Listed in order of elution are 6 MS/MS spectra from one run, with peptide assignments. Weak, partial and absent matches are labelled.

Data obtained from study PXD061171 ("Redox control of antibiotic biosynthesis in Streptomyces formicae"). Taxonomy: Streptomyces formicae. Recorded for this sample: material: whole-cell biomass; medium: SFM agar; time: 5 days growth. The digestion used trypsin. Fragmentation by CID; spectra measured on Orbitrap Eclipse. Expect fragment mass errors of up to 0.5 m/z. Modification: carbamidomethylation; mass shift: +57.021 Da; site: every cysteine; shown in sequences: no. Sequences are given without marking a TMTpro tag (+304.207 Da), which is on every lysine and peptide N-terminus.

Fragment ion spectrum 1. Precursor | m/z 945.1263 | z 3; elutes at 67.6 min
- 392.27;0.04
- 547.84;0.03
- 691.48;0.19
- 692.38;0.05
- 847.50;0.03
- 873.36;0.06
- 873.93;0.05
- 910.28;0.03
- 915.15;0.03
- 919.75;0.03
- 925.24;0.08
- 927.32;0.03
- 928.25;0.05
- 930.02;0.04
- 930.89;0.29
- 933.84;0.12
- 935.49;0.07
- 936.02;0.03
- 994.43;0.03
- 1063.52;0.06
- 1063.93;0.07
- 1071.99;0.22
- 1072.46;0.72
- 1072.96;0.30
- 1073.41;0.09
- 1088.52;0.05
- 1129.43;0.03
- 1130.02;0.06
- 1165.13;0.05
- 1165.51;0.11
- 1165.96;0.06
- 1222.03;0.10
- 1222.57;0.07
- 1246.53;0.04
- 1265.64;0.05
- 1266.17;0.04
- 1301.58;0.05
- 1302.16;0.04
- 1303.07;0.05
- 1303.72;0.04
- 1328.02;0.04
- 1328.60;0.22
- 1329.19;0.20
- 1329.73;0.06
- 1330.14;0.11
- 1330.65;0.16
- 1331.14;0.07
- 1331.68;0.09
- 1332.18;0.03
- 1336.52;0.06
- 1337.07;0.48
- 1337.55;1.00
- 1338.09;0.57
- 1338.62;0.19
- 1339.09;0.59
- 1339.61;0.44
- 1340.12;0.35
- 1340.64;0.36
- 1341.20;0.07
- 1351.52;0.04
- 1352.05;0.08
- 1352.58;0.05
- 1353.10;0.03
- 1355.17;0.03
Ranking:
  SIADGVTYAVAAGNENTNAGNSSPAR plus a sodium ion in place of a proton (+21.982 Da), site not determined | weak
Ion assignments:
- 392.27;0.04 "b1"
- 547.84;0.03 "unknown"
- 691.48;0.19 "b4"
- 692.38;0.05 "b4 13C"
- 847.50;0.03 "b6"
- 873.36;0.06 "unknown"
- 873.93;0.05 "unknown"
- 910.28;0.03 "unknown"
- 915.15;0.03 "unknown"
- 919.75;0.03 "unknown"
- 925.24;0.08 "unknown"
- 927.32;0.03 "unknown"
- 928.25;0.05 "unknown"
- 930.02;0.04 "unknown"
- 930.89;0.29 "b16++"
- 933.84;0.12 "unknown"
- 935.49;0.07 "unknown"
- 936.02;0.03 "unknown"
- 994.43;0.03 "unknown"
- 1063.52;0.06 "unknown"
- 1063.93;0.07 "unknown"
- 1071.99;0.22 "unknown"
- 1072.46;0.72 "y22++"
- 1072.96;0.30 "unknown"
- 1073.41;0.09 "unknown"
- 1088.52;0.05 "y11"
- 1129.43;0.03 "y23++"
- 1130.02;0.06 "unknown"
- 1165.13;0.05 "unknown"
- 1165.51;0.11 "y24++"
- 1165.96;0.06 "unknown"
- 1222.03;0.10 "y25++"
- 1222.57;0.07 "y12-NH3"
- 1246.53;0.04 "unknown"
- 1265.64;0.05 "unknown"
- 1266.17;0.04 "unknown"
- 1301.58;0.05 "unknown"
- 1302.16;0.04 "unknown"
- 1303.07;0.05 "unknown"
- 1303.72;0.04 "unknown"
- 1328.02;0.04 "unknown"
- 1328.60;0.22 "unknown"
- 1329.19;0.20 "unknown"
- 1329.73;0.06 "unknown"
- 1330.14;0.11 "unknown"
- 1330.65;0.16 "unknown"
- 1331.14;0.07 "unknown"
- 1331.68;0.09 "unknown"
- 1332.18;0.03 "unknown"
- 1336.52;0.06 "unknown"
- 1337.07;0.48 "unknown"
- 1337.55;1.00 "unknown"
- 1338.09;0.57 "unknown"
- 1338.62;0.19 "unknown"
- 1339.09;0.59 "unknown"
- 1339.61;0.44 "unknown"
- 1340.12;0.35 "unknown"
- 1340.64;0.36 "unknown"
- 1341.20;0.07 "unknown"
- 1351.52;0.04 "unknown"
- 1352.05;0.08 "unknown"
- 1352.58;0.05 "unknown"
- 1353.10;0.03 "unknown"
- 1355.17;0.03 "unknown"

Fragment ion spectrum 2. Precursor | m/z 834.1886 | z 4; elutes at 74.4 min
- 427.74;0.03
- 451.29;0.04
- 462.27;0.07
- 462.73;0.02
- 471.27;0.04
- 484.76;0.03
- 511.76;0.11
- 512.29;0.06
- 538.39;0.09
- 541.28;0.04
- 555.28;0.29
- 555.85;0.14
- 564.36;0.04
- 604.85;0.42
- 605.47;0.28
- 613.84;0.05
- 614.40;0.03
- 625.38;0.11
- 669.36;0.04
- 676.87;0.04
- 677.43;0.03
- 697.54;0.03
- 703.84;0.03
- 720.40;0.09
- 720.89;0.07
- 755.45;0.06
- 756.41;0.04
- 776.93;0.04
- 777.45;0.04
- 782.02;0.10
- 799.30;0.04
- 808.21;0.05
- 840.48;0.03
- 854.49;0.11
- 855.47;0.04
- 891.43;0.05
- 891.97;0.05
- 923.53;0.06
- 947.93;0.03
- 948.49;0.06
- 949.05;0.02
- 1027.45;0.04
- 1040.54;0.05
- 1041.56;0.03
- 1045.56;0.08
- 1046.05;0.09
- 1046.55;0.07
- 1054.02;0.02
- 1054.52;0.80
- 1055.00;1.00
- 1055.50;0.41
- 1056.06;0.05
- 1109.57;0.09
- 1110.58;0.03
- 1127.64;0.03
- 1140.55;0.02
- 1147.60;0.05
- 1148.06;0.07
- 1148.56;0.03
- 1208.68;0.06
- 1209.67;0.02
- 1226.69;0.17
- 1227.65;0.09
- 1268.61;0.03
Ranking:
  ATYDVSVSVPDGSQAISN(+0.98)GVLQSQSSK | strong
Elemental formula: C130[13C]14H235N33[15N]4O52; Share of listed intensity explained: 35%; Backbone bonds with an ion: 9 of 26; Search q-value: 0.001
Ion assignments:
- 427.74;0.03 "unknown"
- 451.29;0.04 "y1"
- 462.27;0.07 "unknown"
- 462.73;0.02 "unknown"
- 471.27;0.04 "unknown"
- 484.76;0.03 "unknown"
- 511.76;0.11 "unknown"
- 512.29;0.06 "unknown"
- 538.39;0.09 "y2"
- 541.28;0.04 "unknown"
- 555.28;0.29 "unknown"
- 555.85;0.14 "unknown"
- 564.36;0.04 "unknown"
- 604.85;0.42 "unknown"
- 605.47;0.28 "unknown"
- 613.84;0.05 "unknown"
- 614.40;0.03 "unknown"
- 625.38;0.11 "y3"
- 669.36;0.04 "unknown"
- 676.87;0.04 "unknown"
- 677.43;0.03 "unknown"
- 697.54;0.03 "unknown"
- 703.84;0.03 "unknown"
- 720.40;0.09 "unknown"
- 720.89;0.07 "unknown"
- 755.45;0.06 "b4"
- 756.41;0.04 "unknown"
- 776.93;0.04 "unknown"
- 777.45;0.04 "unknown"
- 782.02;0.10 "unknown"
- 799.30;0.04 "unknown"
- 808.21;0.05 "unknown"
- 840.48;0.03 "y5"
- 854.49;0.11 "b5"
- 855.47;0.04 "b5 13C"
- 891.43;0.05 "unknown"
- 891.97;0.05 "unknown"
- 923.53;0.06 "b6-H2O"
- 947.93;0.03 "unknown"
- 948.49;0.06 "unknown"
- 949.05;0.02 "unknown"
- 1027.45;0.04 "unknown"
- 1040.54;0.05 "b7"
- 1041.56;0.03 "b7 13C"
- 1045.56;0.08 "y18-H2O++"
- 1046.05;0.09 "unknown"
- 1046.55;0.07 "unknown"
- 1054.02;0.02 "unknown"
- 1054.52;0.80 "unknown"
- 1055.00;1.00 "y18++"
- 1055.50;0.41 "unknown"
- 1056.06;0.05 "unknown"
- 1109.57;0.09 "b8-H2O"
- 1110.58;0.03 "b8-H2O 13C"
- 1127.64;0.03 "b8"
- 1140.55;0.02 "unknown"
- 1147.60;0.05 "y20++"
- 1148.06;0.07 "unknown"
- 1148.56;0.03 "unknown"
- 1208.68;0.06 "b9-H2O"
- 1209.67;0.02 "b9-H2O 13C"
- 1226.69;0.17 "b9"
- 1227.65;0.09 "b9 13C"
- 1268.61;0.03 "unknown"

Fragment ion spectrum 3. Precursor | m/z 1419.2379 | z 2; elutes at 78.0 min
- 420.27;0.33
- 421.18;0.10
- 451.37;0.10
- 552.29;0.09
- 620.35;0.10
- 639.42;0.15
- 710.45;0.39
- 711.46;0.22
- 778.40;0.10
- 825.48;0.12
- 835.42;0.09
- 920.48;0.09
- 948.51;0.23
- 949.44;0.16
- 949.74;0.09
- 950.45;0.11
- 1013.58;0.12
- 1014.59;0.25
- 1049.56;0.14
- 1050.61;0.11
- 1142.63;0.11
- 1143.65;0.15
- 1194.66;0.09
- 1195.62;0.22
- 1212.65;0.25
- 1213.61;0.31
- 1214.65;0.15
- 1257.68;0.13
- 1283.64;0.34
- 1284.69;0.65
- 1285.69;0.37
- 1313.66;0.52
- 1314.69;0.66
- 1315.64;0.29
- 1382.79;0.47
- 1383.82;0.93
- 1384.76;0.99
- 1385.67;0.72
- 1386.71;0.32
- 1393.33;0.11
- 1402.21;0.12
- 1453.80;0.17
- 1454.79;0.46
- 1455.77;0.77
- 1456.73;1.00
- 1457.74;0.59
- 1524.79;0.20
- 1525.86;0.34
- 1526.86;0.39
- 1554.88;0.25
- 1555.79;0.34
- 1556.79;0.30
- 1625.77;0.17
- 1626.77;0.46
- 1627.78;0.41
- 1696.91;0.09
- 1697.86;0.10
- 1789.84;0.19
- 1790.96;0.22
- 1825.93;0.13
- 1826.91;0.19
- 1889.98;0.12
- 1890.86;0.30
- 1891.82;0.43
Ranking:
  N(+0.98)SIASGITYAVAAGNESTDASTK | strong
Elemental formula: C108[13C]14H199N27[15N]4O45; Share of listed intensity explained: 43%; Backbone bonds with an ion: 18 of 22; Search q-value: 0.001
Ion assignments:
- 420.27;0.33 "b1"
- 421.18;0.10 "b1 13C"
- 451.37;0.10 "y1"
- 552.29;0.09 "y2"
- 620.35;0.10 "b3"
- 639.42;0.15 "y3"
- 710.45;0.39 "y4"
- 711.46;0.22 "y4 13C"
- 778.40;0.10 "b5"
- 825.48;0.12 "y5"
- 835.42;0.09 "b6"
- 920.48;0.09 "a7"
- 948.51;0.23 "b7"
- 949.44;0.16 "b7 13C"
- 949.74;0.09 "unknown"
- 950.45;0.11 "unknown"
- 1013.58;0.12 "y7"
- 1014.59;0.25 "unknown"
- 1049.56;0.14 "b8"
- 1050.61;0.11 "b8 13C"
- 1142.63;0.11 "y8"
- 1143.65;0.15 "unknown"
- 1194.66;0.09 "b9-H2O"
- 1195.62;0.22 "b9-NH3"
- 1212.65;0.25 "b9"
- 1213.61;0.31 "unknown"
- 1214.65;0.15 "unknown"
- 1257.68;0.13 "unknown"
- 1283.64;0.34 "b10"
- 1284.69;0.65 "unknown"
- 1285.69;0.37 "unknown"
- 1313.66;0.52 "y10"
- 1314.69;0.66 "unknown"
- 1315.64;0.29 "unknown"
- 1382.79;0.47 "b11"
- 1383.82;0.93 "unknown"
- 1384.76;0.99 "y11"
- 1385.67;0.72 "y11 13C"
- 1386.71;0.32 "unknown"
- 1393.33;0.11 "unknown"
- 1402.21;0.12 "unknown"
- 1453.80;0.17 "b12"
- 1454.79;0.46 "unknown"
- 1455.77;0.77 "y12"
- 1456.73;1.00 "unknown"
- 1457.74;0.59 "unknown"
- 1524.79;0.20 "b13"
- 1525.86;0.34 "unknown"
- 1526.86;0.39 "unknown"
- 1554.88;0.25 "y13"
- 1555.79;0.34 "unknown"
- 1556.79;0.30 "unknown"
- 1625.77;0.17 "y14"
- 1626.77;0.46 "unknown"
- 1627.78;0.41 "unknown"
- 1696.91;0.09 "unknown"
- 1697.86;0.10 "unknown"
- 1789.84;0.19 "unknown"
- 1790.96;0.22 "unknown"
- 1825.93;0.13 "unknown"
- 1826.91;0.19 "unknown"
- 1889.98;0.12 "y16"
- 1890.86;0.30 "unknown"
- 1891.82;0.43 "unknown"

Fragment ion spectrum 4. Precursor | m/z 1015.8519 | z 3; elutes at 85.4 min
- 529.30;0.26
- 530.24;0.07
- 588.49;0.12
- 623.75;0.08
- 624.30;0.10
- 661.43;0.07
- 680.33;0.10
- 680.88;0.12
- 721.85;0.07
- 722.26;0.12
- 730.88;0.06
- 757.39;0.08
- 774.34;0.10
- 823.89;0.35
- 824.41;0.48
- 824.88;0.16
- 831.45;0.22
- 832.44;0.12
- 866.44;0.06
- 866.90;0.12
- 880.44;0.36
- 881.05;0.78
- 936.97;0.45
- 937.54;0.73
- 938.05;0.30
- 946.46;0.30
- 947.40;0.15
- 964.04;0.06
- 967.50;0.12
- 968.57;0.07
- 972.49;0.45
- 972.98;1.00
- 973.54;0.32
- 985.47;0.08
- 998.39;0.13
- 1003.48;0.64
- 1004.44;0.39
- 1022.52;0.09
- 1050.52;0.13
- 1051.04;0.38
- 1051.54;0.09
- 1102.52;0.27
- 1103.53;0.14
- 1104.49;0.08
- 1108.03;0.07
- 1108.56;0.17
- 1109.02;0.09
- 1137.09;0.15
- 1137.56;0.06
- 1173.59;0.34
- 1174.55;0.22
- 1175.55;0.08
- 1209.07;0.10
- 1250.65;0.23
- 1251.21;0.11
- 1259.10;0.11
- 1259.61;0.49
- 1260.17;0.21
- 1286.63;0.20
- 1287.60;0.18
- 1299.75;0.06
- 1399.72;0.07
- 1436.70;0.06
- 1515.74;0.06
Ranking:
  EDLYAAHAALTADILAVGN(+0.98)GGSTPEQR | very strong
Elemental formula: C125[13C]7H210N34[15N]2O46; Share of listed intensity explained: 60%; Backbone bonds with an ion: 16 of 26; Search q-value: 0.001
Ion assignments:
- 529.30;0.26 "y4"
- 530.24;0.07 "y4 13C"
- 588.49;0.12 "b8++"
- 623.75;0.08 "unknown"
- 624.30;0.10 "b9++"
- 661.43;0.07 "unknown"
- 680.33;0.10 "b10++"
- 680.88;0.12 "unknown"
- 721.85;0.07 "unknown"
- 722.26;0.12 "unknown"
- 730.88;0.06 "b11++"
- 757.39;0.08 "unknown"
- 774.34;0.10 "y7"
- 823.89;0.35 "unknown"
- 824.41;0.48 "b13++"
- 824.88;0.16 "unknown"
- 831.45;0.22 "y8"
- 832.44;0.12 "y8 13C"
- 866.44;0.06 "unknown"
- 866.90;0.12 "unknown"
- 880.44;0.36 "b14++"
- 881.05;0.78 "unknown"
- 936.97;0.45 "b15++"
- 937.54;0.73 "unknown"
- 938.05;0.30 "unknown"
- 946.46;0.30 "y9"
- 947.40;0.15 "y9 13C"
- 964.04;0.06 "unknown"
- 967.50;0.12 "b6"
- 968.57;0.07 "b6 13C"
- 972.49;0.45 "unknown"
- 972.98;1.00 "b16++"
- 973.54;0.32 "unknown"
- 985.47;0.08 "y10-H2O"
- 998.39;0.13 "unknown"
- 1003.48;0.64 "y10"
- 1004.44;0.39 "y10 13C"
- 1022.52;0.09 "b17++"
- 1050.52;0.13 "unknown"
- 1051.04;0.38 "b18++"
- 1051.54;0.09 "unknown"
- 1102.52;0.27 "y11"
- 1103.53;0.14 "y11 13C"
- 1104.49;0.08 "unknown"
- 1108.03;0.07 "unknown"
- 1108.56;0.17 "b19++"
- 1109.02;0.09 "unknown"
- 1137.09;0.15 "b20++"
- 1137.56;0.06 "unknown"
- 1173.59;0.34 "y12"
- 1174.55;0.22 "y12 13C"
- 1175.55;0.08 "unknown"
- 1209.07;0.10 "b22++"
- 1250.65;0.23 "unknown"
- 1251.21;0.11 "unknown"
- 1259.10;0.11 "unknown"
- 1259.61;0.49 "b23++"
- 1260.17;0.21 "unknown"
- 1286.63;0.20 "y13"
- 1287.60;0.18 "y13 13C"
- 1299.75;0.06 "unknown"
- 1399.72;0.07 "y14"
- 1436.70;0.06 "b26++"
- 1515.74;0.06 "unknown"

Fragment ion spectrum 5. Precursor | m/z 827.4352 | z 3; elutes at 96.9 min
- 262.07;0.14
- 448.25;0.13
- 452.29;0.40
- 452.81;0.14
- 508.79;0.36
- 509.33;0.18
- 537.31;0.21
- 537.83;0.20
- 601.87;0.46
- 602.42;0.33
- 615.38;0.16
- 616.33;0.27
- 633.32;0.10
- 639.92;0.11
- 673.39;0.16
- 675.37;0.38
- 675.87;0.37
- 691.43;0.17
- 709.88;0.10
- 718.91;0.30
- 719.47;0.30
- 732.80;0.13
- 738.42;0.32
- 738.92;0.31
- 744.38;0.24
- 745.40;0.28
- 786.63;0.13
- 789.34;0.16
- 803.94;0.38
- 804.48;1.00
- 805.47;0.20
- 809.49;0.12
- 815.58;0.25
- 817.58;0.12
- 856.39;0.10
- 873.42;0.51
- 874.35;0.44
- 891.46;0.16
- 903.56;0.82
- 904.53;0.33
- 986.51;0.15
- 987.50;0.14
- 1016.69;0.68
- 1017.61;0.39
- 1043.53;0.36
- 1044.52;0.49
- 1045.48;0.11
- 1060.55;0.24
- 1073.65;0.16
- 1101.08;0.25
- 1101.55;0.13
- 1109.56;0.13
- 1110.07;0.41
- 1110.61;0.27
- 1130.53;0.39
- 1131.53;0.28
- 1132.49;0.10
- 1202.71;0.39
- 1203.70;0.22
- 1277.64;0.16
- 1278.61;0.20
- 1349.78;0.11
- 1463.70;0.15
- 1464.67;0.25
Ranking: not identified

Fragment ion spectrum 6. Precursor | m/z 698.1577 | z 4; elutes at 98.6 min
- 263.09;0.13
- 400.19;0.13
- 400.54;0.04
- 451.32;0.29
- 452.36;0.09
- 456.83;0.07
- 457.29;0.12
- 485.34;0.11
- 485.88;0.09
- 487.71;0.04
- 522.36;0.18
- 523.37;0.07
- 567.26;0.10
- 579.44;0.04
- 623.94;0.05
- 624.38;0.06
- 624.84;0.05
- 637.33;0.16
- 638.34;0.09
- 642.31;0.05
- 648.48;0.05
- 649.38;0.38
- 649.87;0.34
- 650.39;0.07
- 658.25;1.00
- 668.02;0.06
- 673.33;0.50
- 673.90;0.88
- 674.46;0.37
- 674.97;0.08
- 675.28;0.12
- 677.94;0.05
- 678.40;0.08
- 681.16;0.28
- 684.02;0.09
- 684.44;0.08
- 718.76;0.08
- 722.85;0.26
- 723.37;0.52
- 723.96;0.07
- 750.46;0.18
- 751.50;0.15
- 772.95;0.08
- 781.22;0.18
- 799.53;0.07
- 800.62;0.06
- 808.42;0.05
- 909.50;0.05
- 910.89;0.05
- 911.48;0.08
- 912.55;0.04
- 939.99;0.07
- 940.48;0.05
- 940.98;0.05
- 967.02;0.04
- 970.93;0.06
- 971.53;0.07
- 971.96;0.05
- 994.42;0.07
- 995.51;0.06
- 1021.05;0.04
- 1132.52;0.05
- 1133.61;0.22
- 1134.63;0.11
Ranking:
  VGGPIAIGYNVPGVDNLVLDAK | very strong
Elemental formula: C115[13C]14H211N27[15N]4O36; Share of listed intensity explained: 26%; Backbone bonds with an ion: 9 of 21; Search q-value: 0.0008
Ion assignments:
- 263.09;0.13 "unknown"
- 400.19;0.13 "unknown"
- 400.54;0.04 "unknown"
- 451.32;0.29 "y1"
- 452.36;0.09 "y1 13C"
- 456.83;0.07 "unknown"
- 457.29;0.12 "unknown"
- 485.34;0.11 "b8++"
- 485.88;0.09 "unknown"
- 487.71;0.04 "unknown"
- 522.36;0.18 "y2"
- 523.37;0.07 "y2 13C"
- 567.26;0.10 "unknown"
- 579.44;0.04 "unknown"
- 623.94;0.05 "unknown"
- 624.38;0.06 "unknown"
- 624.84;0.05 "unknown"
- 637.33;0.16 "y3"
- 638.34;0.09 "y3 13C"
- 642.31;0.05 "unknown"
- 648.48;0.05 "unknown"
- 649.38;0.38 "unknown"
- 649.87;0.34 "unknown"
- 650.39;0.07 "unknown"
- 658.25;1.00 "unknown"
- 668.02;0.06 "unknown"
- 673.33;0.50 "b11++"
- 673.90;0.88 "unknown"
- 674.46;0.37 "unknown"
- 674.97;0.08 "unknown"
- 675.28;0.12 "unknown"
- 677.94;0.05 "unknown"
- 678.40;0.08 "unknown"
- 681.16;0.28 "unknown"
- 684.02;0.09 "unknown"
- 684.44;0.08 "unknown"
- 718.76;0.08 "unknown"
- 722.85;0.26 "unknown"
- 723.37;0.52 "y11++"
- 723.96;0.07 "unknown"
- 750.46;0.18 "y4"
- 751.50;0.15 "unknown"
- 772.95;0.08 "y12++"
- 781.22;0.18 "unknown"
- 799.53;0.07 "b6"
- 800.62;0.06 "unknown"
- 808.42;0.05 "unknown"
- 909.50;0.05 "unknown"
- 910.89;0.05 "unknown"
- 911.48;0.08 "unknown"
- 912.55;0.04 "unknown"
- 939.99;0.07 "unknown"
- 940.48;0.05 "unknown"
- 940.98;0.05 "unknown"
- 967.02;0.04 "unknown"
- 970.93;0.06 "unknown"
- 971.53;0.07 "unknown"
- 971.96;0.05 "unknown"
- 994.42;0.07 "unknown"
- 995.51;0.06 "unknown"
- 1021.05;0.04 "unknown"
- 1132.52;0.05 "b9"
- 1133.61;0.22 "unknown"
- 1134.63;0.11 "unknown"